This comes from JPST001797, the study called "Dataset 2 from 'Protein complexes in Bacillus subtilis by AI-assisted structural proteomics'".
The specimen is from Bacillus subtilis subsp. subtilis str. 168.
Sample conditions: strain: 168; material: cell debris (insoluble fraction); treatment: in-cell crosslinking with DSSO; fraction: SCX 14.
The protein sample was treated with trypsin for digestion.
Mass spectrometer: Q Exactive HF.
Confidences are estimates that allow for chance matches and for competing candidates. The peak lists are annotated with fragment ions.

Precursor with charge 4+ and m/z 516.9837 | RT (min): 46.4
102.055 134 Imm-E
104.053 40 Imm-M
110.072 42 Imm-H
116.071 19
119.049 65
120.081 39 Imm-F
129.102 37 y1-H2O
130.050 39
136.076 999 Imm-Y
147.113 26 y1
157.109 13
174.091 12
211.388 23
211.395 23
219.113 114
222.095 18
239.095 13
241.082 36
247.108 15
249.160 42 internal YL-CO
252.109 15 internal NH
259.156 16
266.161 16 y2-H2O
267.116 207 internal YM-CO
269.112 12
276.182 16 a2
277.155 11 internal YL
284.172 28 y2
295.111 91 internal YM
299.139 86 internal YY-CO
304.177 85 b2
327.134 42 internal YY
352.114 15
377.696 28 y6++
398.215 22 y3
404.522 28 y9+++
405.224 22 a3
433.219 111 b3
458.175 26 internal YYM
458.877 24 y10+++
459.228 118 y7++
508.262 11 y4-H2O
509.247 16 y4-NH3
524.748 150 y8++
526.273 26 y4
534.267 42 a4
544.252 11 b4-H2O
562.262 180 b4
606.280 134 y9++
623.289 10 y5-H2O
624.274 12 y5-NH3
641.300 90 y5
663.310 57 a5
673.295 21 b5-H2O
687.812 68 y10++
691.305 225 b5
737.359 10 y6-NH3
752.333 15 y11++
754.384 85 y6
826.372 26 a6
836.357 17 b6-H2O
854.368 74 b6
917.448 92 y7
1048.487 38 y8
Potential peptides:
1. RFEEEYYMYLDQNHK (confidence 99%)
Mods: none | Elemental formula: C93H129N23O29S | Theoretical neutral mass: 2063.9047 Da | Bonds covered: 13 of 14 | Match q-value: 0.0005 | From protein: ATP synthase subunit alpha (atpA, P37808) | Position in protein: 455-469 | Organism: Bacillus subtilis | Residues the ladder does not order: R1-F2